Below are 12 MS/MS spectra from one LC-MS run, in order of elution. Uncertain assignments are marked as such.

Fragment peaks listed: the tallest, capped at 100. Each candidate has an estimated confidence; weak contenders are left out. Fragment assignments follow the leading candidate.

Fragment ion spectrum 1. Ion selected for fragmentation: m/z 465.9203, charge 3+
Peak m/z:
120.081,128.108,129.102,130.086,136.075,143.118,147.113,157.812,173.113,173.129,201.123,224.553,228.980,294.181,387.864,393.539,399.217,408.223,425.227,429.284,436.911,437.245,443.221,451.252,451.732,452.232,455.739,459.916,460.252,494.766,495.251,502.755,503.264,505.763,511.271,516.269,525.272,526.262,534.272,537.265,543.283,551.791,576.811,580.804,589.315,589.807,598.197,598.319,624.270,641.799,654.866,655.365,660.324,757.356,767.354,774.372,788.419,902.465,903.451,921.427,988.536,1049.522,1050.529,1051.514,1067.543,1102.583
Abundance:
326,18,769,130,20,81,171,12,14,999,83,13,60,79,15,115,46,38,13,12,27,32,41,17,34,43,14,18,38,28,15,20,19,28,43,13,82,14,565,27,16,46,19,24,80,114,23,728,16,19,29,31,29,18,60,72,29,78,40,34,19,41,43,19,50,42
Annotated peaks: 120.081 = imm(F); 129.102 = y1-H2O; 130.086 = y1-NH3; 147.113 = y1; 173.129 = a2; 201.123 = b2; 294.181 = y2; 399.217 = y10+++; 408.223 = y3; 429.284 = internal-KGTK(me); 436.911 = y11+++; 437.245 = y11+++ isotope; 459.916 = p-H2O+++; 460.252 = p-NH3+++; 494.766 = b9++; 505.763 = y8++; 525.272 = y9-H2O++; 534.272 = y9++; 537.265 = y4; 543.283 = b10-NH3++; 551.791 = b10++; 589.315 = y10-H2O++; 589.807 = y10-NH3++; 598.319 = y10++; 654.866 = y11++; 655.365 = y11++ isotope; 767.354 = y6; 988.536 = b9; 1049.522 = y9-H2O; 1050.529 = y9-H2O isotope; 1067.543 = y9; 1102.583 = b10
Matches:
1. SLKGTK(me)TEENFK 0.85
2. none of these 0.15
Calculated mass: 1394.7405 Da
Error: -1.1 ppm
Precursor neutral mass: 1394.739 Da
Order not fixed by the main ion series: T5-K6, T7-E8

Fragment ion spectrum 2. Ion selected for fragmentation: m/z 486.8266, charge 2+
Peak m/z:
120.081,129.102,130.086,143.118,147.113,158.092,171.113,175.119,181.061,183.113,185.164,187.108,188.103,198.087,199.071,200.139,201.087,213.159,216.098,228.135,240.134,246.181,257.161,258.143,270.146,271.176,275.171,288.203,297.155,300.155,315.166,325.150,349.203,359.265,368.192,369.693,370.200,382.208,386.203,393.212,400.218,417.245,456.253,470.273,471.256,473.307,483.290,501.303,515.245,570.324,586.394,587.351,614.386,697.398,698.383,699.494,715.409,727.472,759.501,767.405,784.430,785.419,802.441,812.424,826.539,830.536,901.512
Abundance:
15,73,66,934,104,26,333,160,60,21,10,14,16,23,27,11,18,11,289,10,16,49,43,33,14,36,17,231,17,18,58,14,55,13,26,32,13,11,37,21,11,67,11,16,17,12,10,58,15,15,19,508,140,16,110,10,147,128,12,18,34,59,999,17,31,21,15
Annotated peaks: 129.102 = y1-H2O; 130.086 = y1-NH3; 147.113 = y1; 246.181 = y2; 359.265 = y3; 473.307 = a5; 483.290 = b5-H2O; 501.303 = b5; 586.394 = a6; 614.386 = b6; 727.472 = b7; 759.501 = y7; 826.539 = b8; 830.536 = y8
Matches:
1. K(me)ASSLILVK 0.35
2. none of these 0.65
Precursor neutral mass: 971.639 Da

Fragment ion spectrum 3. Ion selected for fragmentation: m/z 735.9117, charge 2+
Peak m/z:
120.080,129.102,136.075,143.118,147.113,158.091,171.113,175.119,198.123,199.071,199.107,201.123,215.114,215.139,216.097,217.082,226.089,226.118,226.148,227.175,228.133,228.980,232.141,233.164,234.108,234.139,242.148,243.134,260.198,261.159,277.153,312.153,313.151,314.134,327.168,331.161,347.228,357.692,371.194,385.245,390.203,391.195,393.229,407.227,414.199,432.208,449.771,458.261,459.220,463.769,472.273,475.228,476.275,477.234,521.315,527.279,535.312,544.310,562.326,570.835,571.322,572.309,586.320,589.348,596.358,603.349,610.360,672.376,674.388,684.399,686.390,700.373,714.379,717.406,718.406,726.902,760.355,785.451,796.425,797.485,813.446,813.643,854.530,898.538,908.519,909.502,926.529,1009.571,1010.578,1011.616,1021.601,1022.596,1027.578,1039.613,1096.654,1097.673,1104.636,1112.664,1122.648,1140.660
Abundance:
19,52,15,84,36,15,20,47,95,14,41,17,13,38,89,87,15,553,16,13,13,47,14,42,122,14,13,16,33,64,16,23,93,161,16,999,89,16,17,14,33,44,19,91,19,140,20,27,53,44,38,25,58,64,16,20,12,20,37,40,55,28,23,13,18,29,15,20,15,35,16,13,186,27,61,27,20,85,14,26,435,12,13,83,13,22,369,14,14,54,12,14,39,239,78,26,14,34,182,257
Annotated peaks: 171.113 = internal-TP-CO; 198.123 = internal-PQ-CO; 199.107 = internal-TP; 215.139 = a2; 216.097 = y2-H2O; 217.082 = y2-NH3; 226.118 = internal-PQ; 227.175 = internal-IL; 228.133 = internal-QV; 234.108 = y2; 243.134 = b2; 313.151 = y3-H2O; 314.134 = y3-NH3; 327.168 = internal-TPQ; 331.161 = y3; 357.692 = b7++; 385.245 = b3; 407.227 = b8++; 414.199 = y4-H2O; 432.208 = y4; 463.769 = b9++; 472.273 = b4; 527.279 = y5-H2O; 562.326 = b11-NH3++; 570.835 = b11++; 586.320 = b6; 610.360 = b12-H2O++; 674.388 = b13-H2O++; 714.379 = b7; 726.902 = p-H2O++; 785.451 = a8; 796.425 = b8-NH3; 813.446 = b8; 898.538 = a9; 908.519 = b9-H2O; 909.502 = b9-NH3; 926.529 = b9; 1011.616 = a10; 1021.601 = b10-H2O; 1022.596 = b10-NH3; 1039.613 = b10; 1112.664 = a11; 1122.648 = b11-H2O; 1140.660 = b11
Matches:
1. IEK(me)SGGQVILTPQS 0.85
2. none of these 0.15
Calculated mass: 1469.8090 Da
Error: -0.1 ppm
Precursor neutral mass: 1469.809 Da
Order not fixed by the main ion series: I1-E2, Q13-S14

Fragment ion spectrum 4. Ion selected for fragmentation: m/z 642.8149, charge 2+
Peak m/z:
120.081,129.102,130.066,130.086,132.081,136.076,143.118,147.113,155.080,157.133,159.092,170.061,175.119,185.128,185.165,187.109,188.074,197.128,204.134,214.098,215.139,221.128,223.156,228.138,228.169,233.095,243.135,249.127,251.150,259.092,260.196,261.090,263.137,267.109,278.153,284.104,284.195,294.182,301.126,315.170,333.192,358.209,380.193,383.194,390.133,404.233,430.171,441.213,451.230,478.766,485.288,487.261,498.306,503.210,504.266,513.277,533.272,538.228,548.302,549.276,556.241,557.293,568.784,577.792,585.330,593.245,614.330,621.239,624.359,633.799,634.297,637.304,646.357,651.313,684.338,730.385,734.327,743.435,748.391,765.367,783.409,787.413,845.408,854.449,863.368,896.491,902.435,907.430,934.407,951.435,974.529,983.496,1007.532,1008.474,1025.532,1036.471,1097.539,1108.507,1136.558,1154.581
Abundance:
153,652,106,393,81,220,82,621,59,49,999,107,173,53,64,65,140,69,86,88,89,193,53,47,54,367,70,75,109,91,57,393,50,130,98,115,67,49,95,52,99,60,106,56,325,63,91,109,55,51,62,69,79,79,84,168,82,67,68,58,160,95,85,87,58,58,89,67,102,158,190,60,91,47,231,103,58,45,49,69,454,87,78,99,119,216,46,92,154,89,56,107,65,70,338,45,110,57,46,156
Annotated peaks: 129.102 = y1-H2O; 130.086 = y1-NH3; 147.113 = y1; 159.092 = imm(W); 284.104 = b2-NH3; 301.126 = b2; 315.170 = y5-NH3++; 333.192 = y2; 380.193 = internal-HLE; 404.233 = y3; 430.171 = b3; 451.230 = internal-EAHL; 533.272 = y4; 549.276 = y9++; 621.239 = b5-NH3; 633.799 = p-NH3++; 634.297 = p-NH3++ isotope; 646.357 = y5; 734.327 = b6-NH3; 783.409 = y6; 854.449 = y7; 863.368 = b7-NH3; 934.407 = b8-NH3; 951.435 = b8; 983.496 = y8; 1097.539 = y9
Matches:
1. WNEAHLEAWK isolated at M+1 0.99
Calculated mass: 1282.6095 Da
Precursor neutral mass: 1283.615 Da (M+1 peak)
Order not fixed by the main ion series: none

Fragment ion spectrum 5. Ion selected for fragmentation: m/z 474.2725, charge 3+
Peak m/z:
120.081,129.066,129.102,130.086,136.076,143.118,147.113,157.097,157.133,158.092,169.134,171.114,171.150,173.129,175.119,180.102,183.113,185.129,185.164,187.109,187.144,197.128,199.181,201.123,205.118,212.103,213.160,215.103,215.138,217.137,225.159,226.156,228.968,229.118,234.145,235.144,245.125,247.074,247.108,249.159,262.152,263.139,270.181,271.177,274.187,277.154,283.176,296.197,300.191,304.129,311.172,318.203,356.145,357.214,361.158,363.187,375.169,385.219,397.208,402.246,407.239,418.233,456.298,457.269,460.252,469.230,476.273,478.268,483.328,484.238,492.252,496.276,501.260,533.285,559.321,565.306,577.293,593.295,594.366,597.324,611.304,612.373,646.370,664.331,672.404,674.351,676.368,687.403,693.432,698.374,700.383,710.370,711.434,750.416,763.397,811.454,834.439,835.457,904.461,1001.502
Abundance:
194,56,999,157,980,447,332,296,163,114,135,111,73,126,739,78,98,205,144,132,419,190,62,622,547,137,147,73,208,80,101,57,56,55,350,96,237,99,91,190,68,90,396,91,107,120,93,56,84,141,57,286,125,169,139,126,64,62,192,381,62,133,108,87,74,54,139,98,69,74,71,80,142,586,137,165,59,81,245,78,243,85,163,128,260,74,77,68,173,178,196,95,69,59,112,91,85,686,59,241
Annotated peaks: 129.102 = y1-H2O; 130.086 = y1-NH3; 136.076 = imm(Y); 147.113 = y1; 215.138 = a2; 234.145 = y2; 397.208 = y3; 460.252 = y8-H2O++; 478.268 = y4-H2O; 496.276 = y4; 593.295 = y5-H2O; 594.366 = b5-H2O; 611.304 = y5; 612.373 = b5; 693.432 = b6-H2O; 710.370 = y6; 711.434 = b6
Matches:
1. ELVK(me)QVVDVYSK 0.65
2. E(me)LVKQVVDVYSK 0.20
3. none of these 0.15
The peaks do not settle the modification site.
Precursor neutral mass: 1419.796 Da

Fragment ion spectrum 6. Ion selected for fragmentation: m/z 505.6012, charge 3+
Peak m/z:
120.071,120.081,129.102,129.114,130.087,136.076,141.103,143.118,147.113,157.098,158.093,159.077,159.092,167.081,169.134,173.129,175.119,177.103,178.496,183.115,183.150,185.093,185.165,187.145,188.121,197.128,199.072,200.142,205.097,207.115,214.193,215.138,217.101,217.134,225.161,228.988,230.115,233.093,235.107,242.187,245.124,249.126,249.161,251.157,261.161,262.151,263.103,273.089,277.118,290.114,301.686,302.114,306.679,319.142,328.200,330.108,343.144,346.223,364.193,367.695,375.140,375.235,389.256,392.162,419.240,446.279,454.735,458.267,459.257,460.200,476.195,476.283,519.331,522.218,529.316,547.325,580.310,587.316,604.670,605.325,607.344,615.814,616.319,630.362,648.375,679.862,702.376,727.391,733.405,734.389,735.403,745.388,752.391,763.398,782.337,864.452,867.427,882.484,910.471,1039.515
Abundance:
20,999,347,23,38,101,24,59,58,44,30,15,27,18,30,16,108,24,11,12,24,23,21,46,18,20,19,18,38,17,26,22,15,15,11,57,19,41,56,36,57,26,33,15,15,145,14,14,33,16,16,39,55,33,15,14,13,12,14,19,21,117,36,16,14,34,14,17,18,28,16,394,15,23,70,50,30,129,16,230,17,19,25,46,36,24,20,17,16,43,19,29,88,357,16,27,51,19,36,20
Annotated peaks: 120.081 = imm(F); 129.114 = imm(R); 158.093 = y1-NH3; 159.077 = internal-GT; 175.119 = y1; 177.103 = internal-FG-CO; 187.145 = internal-TI-CO; 188.121 = y3++; 197.128 = internal-TI-H2O; 205.097 = internal-FG; 214.193 = a2; 215.138 = internal-TI; 225.161 = b2-NH3; 235.107 = internal-DF-CO; 242.187 = b2; 245.124 = y2-NH3; 249.126 = internal-FE-CO; 262.151 = y2; 263.103 = internal-DF; 277.118 = internal-FE; 367.695 = y6-H2O++; 375.235 = y3; 389.256 = b3; 446.279 = b4; 458.267 = y4-H2O; 459.257 = y4-NH3; 476.283 = y4; 519.331 = a5; 529.316 = b5-H2O; 547.325 = b5; 587.316 = y5-H2O; 605.325 = y5; 630.362 = b6-H2O; 648.375 = b6; 734.389 = y6-H2O; 735.403 = a7; 745.388 = b7-H2O; 752.391 = y6; 763.398 = b7; 867.427 = y7; 910.471 = b8; 1039.515 = b9
Matches:
1. K(me)VFGTTDFETISR 0.85
2. none of these 0.15
Calculated mass: 1513.7777 Da
Error: +2.7 ppm
Precursor neutral mass: 1513.782 Da
Order not fixed by the main ion series: K1-V2

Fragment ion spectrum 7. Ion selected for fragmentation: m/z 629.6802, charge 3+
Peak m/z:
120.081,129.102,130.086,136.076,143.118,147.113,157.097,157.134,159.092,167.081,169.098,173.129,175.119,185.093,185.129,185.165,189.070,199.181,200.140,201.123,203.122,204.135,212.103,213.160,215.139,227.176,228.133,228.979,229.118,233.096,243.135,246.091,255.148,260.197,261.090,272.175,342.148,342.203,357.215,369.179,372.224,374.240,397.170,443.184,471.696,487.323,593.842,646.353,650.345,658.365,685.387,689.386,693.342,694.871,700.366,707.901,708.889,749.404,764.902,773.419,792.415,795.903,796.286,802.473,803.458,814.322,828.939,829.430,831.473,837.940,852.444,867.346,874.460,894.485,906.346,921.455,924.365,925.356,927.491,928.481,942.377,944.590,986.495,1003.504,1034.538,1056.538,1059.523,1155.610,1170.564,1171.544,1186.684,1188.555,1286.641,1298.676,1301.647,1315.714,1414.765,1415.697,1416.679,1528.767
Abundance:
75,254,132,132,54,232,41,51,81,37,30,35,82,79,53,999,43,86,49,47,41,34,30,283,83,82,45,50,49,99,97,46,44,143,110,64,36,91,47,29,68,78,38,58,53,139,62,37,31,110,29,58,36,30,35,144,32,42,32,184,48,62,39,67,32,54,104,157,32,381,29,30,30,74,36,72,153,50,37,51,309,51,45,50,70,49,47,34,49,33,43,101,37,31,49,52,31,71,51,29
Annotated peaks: 129.102 = y1-H2O; 130.086 = y1-NH3; 147.113 = y1; 173.129 = internal-LS-CO; 185.165 = a2; 200.140 = internal-LN-CO; 201.123 = internal-LS; 213.160 = b2; 215.139 = internal-IE-CO; 228.133 = internal-LN; 229.118 = internal-VE; 233.096 = internal-EM-CO; 243.135 = internal-IE; 260.197 = y2; 261.090 = internal-EM; 342.203 = b3; 357.215 = y3-NH3; 374.240 = y3; 487.323 = y4; 593.842 = y10++; 658.365 = y11++; 689.386 = y6; 707.901 = y12++; 764.902 = y13-NH3++; 773.419 = y13++; 802.473 = y7; 828.939 = y14-H2O++; 829.430 = y14-NH3++; 837.940 = y14++; 894.485 = y15++; 944.590 = y8; 1186.684 = y10; 1315.714 = y11
Matches:
1. VIEMVENQK(me)LSDLNLK 0.90
Calculated mass: 1886.0183 Da
Error: +0.2 ppm
Precursor neutral mass: 1886.019 Da
Order not fixed by the main ion series: N7-Q8, S11-D12

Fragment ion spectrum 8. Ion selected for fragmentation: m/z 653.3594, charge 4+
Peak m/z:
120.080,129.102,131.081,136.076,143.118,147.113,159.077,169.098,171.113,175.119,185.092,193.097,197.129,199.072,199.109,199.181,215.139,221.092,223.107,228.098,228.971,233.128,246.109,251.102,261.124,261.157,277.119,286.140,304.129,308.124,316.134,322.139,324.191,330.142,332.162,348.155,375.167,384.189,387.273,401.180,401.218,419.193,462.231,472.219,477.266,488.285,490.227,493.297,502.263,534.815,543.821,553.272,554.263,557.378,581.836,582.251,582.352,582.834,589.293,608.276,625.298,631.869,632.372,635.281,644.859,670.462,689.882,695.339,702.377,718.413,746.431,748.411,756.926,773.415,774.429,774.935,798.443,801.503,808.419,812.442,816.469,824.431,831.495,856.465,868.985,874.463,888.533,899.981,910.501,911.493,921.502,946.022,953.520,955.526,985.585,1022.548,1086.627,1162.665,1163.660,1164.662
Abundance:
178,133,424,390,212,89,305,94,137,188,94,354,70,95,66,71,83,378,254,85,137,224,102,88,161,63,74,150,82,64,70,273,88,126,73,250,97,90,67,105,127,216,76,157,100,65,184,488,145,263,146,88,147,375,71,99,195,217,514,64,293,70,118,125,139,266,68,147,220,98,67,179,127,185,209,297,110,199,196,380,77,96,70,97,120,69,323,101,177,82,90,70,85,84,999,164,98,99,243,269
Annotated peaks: 136.076 = imm(Y); 175.119 = y1; 384.189 = y3-NH3; 401.218 = y3; 502.263 = y4; 589.293 = y5; 702.377 = y6; 718.413 = b6; 748.411 = b13++; 773.415 = y7; 812.442 = b14++; 831.495 = b7; 868.985 = b15++; 874.463 = y8; 910.501 = b16-H2O++; 946.022 = b17-H2O++
Matches:
1. LYK(me)IGEILGLHEDQLTALSTPER 0.65
2. LYKIGE(me)ILGLHEDQLTALSTPER 0.20
3. none of these 0.15
The peaks do not settle the modification site.
Precursor neutral mass: 2609.408 Da

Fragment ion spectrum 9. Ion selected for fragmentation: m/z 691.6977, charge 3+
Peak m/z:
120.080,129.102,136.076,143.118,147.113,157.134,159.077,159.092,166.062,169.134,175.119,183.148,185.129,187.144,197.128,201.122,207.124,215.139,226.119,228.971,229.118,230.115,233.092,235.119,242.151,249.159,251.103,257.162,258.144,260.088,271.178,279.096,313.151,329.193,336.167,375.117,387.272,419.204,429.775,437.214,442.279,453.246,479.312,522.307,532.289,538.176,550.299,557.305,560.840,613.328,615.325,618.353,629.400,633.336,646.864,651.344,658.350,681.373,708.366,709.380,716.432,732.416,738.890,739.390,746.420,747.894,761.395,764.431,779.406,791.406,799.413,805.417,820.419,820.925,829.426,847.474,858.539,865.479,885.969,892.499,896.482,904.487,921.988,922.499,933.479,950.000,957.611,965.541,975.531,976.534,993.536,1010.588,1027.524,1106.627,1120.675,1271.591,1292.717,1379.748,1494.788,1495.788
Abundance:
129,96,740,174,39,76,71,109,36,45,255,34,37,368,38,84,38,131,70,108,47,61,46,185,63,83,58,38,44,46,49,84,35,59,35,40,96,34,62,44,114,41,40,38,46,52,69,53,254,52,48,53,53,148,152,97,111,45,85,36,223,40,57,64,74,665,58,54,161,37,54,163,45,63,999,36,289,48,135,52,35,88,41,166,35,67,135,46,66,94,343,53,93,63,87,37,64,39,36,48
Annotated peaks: 120.080 = imm(F); 159.092 = imm(W); 175.119 = y1; 329.193 = y3; 442.279 = y4; 453.246 = b4-NH3; 557.305 = y5; 613.328 = b5; 658.350 = y6; 708.366 = b11++; 799.413 = b6; 805.417 = y7; 933.479 = y8; 950.000 = b16++; 1027.524 = b8
Matches:
1. QNKVE(me)WIDLQFTDLPGR 0.30
2. QNK(me)VEWIDLQFTDLPGR 0.05
3. none of these 0.65
The peaks do not settle the modification site.
Precursor neutral mass: 2072.071 Da

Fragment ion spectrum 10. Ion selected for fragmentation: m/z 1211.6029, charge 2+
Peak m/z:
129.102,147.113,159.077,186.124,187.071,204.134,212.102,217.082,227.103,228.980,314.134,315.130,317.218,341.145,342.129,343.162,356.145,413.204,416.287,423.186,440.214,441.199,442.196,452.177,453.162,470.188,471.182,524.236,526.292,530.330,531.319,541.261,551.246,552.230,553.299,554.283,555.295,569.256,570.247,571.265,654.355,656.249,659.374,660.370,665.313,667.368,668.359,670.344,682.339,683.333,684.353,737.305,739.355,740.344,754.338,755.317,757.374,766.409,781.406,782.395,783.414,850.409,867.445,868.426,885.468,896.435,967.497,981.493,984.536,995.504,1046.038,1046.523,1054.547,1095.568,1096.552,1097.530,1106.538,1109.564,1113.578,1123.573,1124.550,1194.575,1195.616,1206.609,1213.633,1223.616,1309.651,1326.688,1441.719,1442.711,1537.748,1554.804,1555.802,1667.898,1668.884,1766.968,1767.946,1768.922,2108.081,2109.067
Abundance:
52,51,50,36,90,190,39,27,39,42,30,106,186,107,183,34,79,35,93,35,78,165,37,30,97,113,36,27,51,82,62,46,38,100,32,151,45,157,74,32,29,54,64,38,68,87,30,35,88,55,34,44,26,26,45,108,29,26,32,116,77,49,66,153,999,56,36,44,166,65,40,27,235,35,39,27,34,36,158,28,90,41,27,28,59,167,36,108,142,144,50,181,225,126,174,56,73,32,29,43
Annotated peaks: 129.102 = y1-H2O; 147.113 = y1; 159.077 = a2; 186.124 = y2-H2O; 187.071 = b2; 204.134 = y2; 227.103 = internal-PE; 315.130 = b3; 317.218 = y3; 341.145 = internal-QPN(deam); 342.129 = internal-PN(deam)E; 343.162 = internal-LDN; 356.145 = internal-PEE; 416.287 = y4; 441.199 = internal-PN(deam)EV; 470.188 = internal-EQPN(deam); 530.330 = y5; 554.283 = internal-PN(deam)EVI; 569.256 = internal-PEENV; 656.249 = b6; 659.374 = y6; 667.368 = internal-PN(deam)EVIL; 682.339 = internal-PEENVL; 737.305 = b7-H2O; 755.317 = b7; 885.468 = y8; 967.497 = y9-NH3; 981.493 = b9; 984.536 = y9; 1046.038 = y19-NH3++; 1054.547 = y19++; 1095.568 = y10-H2O; 1096.552 = y10-NH3; 1109.564 = y20-H2O++; 1113.578 = y10; 1195.616 = y11-NH3; 1326.688 = y12; 1441.719 = y13; 1442.711 = y13 isotope; 1537.748 = b14; 1554.804 = y14; 1555.802 = y14 isotope; 1667.898 = y15; 1766.968 = y16; 2108.081 = y19; 2109.067 = y19 isotope
Matches:
1. GEQPN(deam)EVILDNVEVPEENVLGK 0.95
Calculated mass: 2421.1911 Da
Error: +0.1 ppm
Precursor neutral mass: 2421.191 Da
Order not fixed by the main ion series: G1-E2, P4-E6, N11-V12, P15-E16

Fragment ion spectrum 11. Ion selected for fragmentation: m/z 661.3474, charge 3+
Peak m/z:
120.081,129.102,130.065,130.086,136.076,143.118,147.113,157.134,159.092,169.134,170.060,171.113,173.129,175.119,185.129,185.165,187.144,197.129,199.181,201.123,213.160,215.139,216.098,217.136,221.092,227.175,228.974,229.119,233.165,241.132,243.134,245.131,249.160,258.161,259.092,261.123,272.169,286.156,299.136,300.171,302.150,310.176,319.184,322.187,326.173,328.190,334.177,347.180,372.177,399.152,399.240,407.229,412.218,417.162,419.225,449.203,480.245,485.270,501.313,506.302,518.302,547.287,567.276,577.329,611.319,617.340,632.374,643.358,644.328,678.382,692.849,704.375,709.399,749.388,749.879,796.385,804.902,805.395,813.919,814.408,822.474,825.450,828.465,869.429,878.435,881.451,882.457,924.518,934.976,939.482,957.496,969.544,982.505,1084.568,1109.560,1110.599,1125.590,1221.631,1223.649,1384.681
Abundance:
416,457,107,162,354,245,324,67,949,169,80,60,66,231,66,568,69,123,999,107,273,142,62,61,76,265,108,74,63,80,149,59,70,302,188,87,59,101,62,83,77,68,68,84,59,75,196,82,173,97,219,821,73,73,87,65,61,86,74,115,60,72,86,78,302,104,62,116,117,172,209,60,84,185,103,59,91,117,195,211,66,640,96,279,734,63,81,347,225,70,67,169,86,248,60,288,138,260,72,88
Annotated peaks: 120.081 = imm(F); 129.102 = y1-H2O; 130.086 = y1-NH3; 136.076 = imm(Y); 147.113 = y1; 199.181 = a2; 227.175 = b2; 372.177 = internal-IEE; 480.245 = y4; 518.302 = internal-DFLK(me); 567.276 = y5; 611.319 = y10++; 692.849 = y11++; 749.388 = y12++; 804.902 = y13-H2O++; 805.395 = y13-NH3++; 813.919 = y13++; 822.474 = y7; 869.429 = y14-H2O++; 878.435 = y14++; 934.976 = y15++; 969.544 = y8; 1084.568 = y9; 1221.631 = y10; 1384.681 = y11
Matches:
1. IIEELYHDFLK(me)SFGEK 0.90
Calculated mass: 1981.0197 Da
Error: +0.3 ppm
Precursor neutral mass: 1981.020 Da
Order not fixed by the main ion series: L10-K11, F13-E15

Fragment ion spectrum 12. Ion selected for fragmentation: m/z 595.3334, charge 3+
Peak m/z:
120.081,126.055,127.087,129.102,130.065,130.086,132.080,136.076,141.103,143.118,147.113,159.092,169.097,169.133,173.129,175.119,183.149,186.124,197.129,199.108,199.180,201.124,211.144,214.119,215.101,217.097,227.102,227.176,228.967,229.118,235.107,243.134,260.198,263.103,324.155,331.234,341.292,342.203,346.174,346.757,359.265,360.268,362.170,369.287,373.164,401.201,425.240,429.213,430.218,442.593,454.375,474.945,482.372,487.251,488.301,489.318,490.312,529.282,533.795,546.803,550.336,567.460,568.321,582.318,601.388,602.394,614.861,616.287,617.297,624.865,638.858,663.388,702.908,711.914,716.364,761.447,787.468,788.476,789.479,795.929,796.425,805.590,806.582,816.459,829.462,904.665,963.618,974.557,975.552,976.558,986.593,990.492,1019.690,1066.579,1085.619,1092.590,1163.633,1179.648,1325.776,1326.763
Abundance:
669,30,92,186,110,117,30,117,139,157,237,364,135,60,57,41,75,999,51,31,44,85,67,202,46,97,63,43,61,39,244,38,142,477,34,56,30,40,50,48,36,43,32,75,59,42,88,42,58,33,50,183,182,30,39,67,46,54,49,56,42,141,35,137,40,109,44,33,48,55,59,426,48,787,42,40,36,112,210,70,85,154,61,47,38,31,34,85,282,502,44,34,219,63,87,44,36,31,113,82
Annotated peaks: 120.081 = imm(F); 129.102 = y1-H2O; 130.086 = y1-NH3; 147.113 = y1; 235.107 = a2; 260.198 = y2; 263.103 = b2; 324.155 = internal-PPE; 331.234 = y3; 362.170 = b3; 474.945 = y13+++; 550.336 = y10++; 614.861 = y11++; 663.388 = y12++; 702.908 = y13-H2O++; 711.914 = y13++; 761.447 = y14++; 986.593 = y9; 1325.776 = y12
Matches:
1. FDVPPELAEK(me)ALEALK 0.55
2. FDVPPELAE(me)KALEALK 0.15
3. FDVPPELAEKALE(me)ALK 0.15
4. none of these 0.15
The peaks do not settle the modification site.
Precursor neutral mass: 1782.978 Da

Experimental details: Recorded for this sample: organism: Metallosphaera javensis; material: whole cells; treatment: none (host monoculture). Protein cleavage by trypsin. These are HCD spectra acquired on Orbitrap Exploris 480.